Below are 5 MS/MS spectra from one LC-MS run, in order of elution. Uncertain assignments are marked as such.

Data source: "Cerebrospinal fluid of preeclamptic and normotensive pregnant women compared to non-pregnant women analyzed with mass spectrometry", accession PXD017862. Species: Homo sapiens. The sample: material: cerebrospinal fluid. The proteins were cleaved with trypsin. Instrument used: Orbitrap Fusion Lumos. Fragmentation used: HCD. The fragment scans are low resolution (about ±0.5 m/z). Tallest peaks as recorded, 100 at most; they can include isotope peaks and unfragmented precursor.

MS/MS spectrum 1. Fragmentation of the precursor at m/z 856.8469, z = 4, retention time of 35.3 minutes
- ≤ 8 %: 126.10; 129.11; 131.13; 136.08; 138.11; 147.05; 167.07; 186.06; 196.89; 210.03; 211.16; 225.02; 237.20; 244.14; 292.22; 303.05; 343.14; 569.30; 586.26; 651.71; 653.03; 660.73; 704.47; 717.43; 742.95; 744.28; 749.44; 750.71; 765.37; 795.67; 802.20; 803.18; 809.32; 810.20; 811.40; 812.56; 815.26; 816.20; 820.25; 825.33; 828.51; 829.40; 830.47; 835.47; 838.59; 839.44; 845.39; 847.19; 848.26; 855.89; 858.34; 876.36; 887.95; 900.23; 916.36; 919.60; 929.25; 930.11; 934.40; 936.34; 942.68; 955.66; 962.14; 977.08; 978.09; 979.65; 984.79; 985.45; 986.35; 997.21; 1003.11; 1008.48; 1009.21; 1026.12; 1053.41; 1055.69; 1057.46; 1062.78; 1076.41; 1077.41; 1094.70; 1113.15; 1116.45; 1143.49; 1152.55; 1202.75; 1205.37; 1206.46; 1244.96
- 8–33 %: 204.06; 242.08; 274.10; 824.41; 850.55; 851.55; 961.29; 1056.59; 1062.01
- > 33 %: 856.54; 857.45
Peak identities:
- imm Y, 136.08
- b2, 242.08
- y4, 586.26
- y12^2, 717.43
- y6, 744.28
- y7, 815.26
- y7 iso1, 816.20
- y22^3, 887.95
- y8, 916.36
- y15^2, 919.60
- y24^3, 961.29
- y25^3, 984.79
- y17^2, 1026.12
- y27^3, 1062.01
- y9, 1076.41
- y18^2, 1094.70
- y20^2, 1202.75
- y10, 1205.37
Leading candidate: IQC[Carbamidomethyl]AAGYEQSEHNVC[Carbamidomethyl]Q[Deamidated]DIDEC[Carbamidomethyl]TAGTHNC[Carbamidomethyl]R
Reliability: 0.80
Alternatives: IQC[Carbamidomethyl]AAGYEQSEHN[Deamidated]VC[Carbamidomethyl]QDIDEC[Carbamidomethyl]TAGTHNC[Carbamidomethyl]R (0.15)

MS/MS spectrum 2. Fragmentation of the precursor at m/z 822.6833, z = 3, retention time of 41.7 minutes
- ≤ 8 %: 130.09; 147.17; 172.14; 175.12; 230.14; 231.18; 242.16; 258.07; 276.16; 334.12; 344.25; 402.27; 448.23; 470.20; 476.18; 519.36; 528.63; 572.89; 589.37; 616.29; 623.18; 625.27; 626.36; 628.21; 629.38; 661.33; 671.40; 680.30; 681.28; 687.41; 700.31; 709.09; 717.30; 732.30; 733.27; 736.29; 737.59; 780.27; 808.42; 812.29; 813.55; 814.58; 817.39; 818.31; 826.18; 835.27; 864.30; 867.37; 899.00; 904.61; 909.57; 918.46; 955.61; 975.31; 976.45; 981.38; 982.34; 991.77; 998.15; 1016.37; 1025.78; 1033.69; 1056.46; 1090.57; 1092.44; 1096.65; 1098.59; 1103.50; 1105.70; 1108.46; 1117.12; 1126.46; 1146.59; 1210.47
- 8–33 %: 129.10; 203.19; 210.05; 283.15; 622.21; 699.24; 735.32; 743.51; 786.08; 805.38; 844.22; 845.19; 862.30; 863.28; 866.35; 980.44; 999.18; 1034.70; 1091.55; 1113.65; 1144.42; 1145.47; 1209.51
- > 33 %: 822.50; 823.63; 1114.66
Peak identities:
- y1-18, 129.10
- y1, 147.17
- y2, 276.16
- a3, 334.12
- y4, 448.23
- y5, 519.36
- b10^2, 572.89
- y6, 622.21
- y6 iso1, 623.18
- b5, 628.21
- b6, 699.24
- b6 iso1, 700.31
- y7, 735.32
- y7 iso1, 736.29
- b7, 862.30
- b7 iso1, 863.28
- y8, 866.35
- y8 iso1, 867.37
- y9, 980.44
- y9 iso1, 981.38
- b9, 1016.37
- y10, 1108.46
- b10-18, 1126.46
- b10, 1144.42
- y11, 1209.51
- y11 iso1, 1210.47
Leading candidate: EECEHAYPGQITQNMLCAGDEK
Reliability: 0.99

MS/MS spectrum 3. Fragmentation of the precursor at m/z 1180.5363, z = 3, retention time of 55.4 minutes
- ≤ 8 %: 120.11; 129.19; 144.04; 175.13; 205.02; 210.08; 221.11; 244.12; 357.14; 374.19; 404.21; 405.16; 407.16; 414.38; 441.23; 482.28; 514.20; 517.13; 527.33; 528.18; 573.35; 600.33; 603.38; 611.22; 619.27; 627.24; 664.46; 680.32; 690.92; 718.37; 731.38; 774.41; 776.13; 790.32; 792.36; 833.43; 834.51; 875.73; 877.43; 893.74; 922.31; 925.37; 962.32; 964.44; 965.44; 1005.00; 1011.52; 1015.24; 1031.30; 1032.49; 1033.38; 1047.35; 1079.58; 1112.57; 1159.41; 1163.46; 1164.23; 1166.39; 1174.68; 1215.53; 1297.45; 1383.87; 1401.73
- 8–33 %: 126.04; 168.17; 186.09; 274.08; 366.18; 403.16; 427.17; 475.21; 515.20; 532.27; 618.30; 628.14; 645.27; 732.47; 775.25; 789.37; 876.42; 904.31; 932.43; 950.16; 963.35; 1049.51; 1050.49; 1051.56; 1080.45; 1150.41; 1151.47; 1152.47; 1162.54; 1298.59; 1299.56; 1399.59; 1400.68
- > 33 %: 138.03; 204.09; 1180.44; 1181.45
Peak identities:
- imm F, 120.11
- y1, 175.13
- y3, 374.19
- y4, 475.21
- y9^2, 482.28
- b5, 517.13
- y5, 603.38
- b6, 618.30
- b6 iso1, 619.27
- y6, 732.47
- y7, 789.37
- y7 iso1, 790.32
- y8, 876.42
- y8 iso1, 877.43
- b19^2, 950.16
- y9, 963.35
- y9 iso1, 964.44
- b21-18^2, 1005.00
- y10, 1050.49
- y10 iso1, 1051.56
- y11, 1151.47
- y11 iso1, 1152.47
- b12, 1159.41
- y12, 1298.59
- y12 iso1, 1299.56
- y13, 1399.59
- y13 iso1, 1400.68
Leading candidate: ADIGC[Carbamidomethyl]TPGSGKDYAGVFSDAGLTFTSSSGQ[Deamidated]QTAQR via the M+1 peak
Reliability: 0.75
Alternatives: ADIGC[Carbamidomethyl]TPGSGKDYAGVFSDAGLTFTSSSGQQ[Deamidated]TAQR via the M+1 peak (0.10)

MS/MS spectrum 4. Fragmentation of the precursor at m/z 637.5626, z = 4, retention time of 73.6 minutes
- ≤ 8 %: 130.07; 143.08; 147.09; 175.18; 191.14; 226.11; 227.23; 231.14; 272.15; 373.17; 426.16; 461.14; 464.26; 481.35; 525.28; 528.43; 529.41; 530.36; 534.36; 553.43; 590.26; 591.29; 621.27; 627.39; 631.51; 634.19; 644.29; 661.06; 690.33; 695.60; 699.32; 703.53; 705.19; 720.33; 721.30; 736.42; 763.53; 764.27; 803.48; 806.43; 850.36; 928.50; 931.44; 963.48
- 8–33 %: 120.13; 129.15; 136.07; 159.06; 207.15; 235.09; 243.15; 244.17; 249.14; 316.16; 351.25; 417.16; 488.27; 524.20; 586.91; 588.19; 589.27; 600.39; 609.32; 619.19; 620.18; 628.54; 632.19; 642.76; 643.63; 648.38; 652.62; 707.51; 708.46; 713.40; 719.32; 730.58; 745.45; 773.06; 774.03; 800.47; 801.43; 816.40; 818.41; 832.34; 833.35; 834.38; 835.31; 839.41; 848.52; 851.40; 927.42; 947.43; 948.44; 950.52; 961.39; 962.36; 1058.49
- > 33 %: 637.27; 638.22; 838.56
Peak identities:
- imm F, 120.13
- y1-18, 129.15
- y1, 147.09
- imm W, 159.06
- a2, 207.15
- b2, 235.09
- y3, 351.25
- y4, 488.27
- b6-18, 588.19
- b6-18 iso1, 589.27
- y11^2, 642.76
- y12^2, 707.51
- y6, 745.45
- y13^2, 800.47
- y7, 816.40
- b8, 834.38
- b8 iso1, 835.31
- b9, 947.43
- b9 iso1, 948.44
- y9, 1058.49
Leading candidate: SM[Oxidation]GGKEDLIWELLNQAQEHFGK via the M+1 peak
Reliability: 0.75
Alternatives: SM[Oxidation]GGKEDLIWELLNQ[Deamidated]AQEHFGK (0.05); another sequence or form (0.20)

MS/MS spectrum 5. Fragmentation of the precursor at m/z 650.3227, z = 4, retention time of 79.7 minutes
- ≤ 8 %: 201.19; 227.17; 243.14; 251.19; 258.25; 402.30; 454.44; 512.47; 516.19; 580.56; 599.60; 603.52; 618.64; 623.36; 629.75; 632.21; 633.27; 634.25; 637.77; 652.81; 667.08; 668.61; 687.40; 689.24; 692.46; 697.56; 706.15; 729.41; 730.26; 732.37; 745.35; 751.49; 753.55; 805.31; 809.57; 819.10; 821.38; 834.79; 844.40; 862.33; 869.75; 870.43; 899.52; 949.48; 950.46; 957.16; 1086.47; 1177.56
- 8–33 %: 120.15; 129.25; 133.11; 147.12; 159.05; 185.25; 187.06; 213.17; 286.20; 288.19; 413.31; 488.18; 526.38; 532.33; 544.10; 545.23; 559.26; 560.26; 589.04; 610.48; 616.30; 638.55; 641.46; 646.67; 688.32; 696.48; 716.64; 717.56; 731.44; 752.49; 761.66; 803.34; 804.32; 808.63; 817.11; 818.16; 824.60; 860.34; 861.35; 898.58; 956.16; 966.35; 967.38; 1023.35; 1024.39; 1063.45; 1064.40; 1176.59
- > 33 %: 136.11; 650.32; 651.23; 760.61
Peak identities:
- imm F, 120.15
- imm Y, 136.11
- y1, 147.12
- imm W, 159.05
- y4-17 or b8^2, 532.33
- b9^2, 610.48
- b11^2, 716.64
- b6, 803.34
- b6 iso1, 804.32
- y14^2, 898.58
- b8, 1063.45
- b8 iso1, 1064.40
Leading candidate: N[Deamidated]FYYITM[Oxidation]LRDPVSRYLSEWK
Reliability: 0.55
Alternatives: another sequence or form (0.45)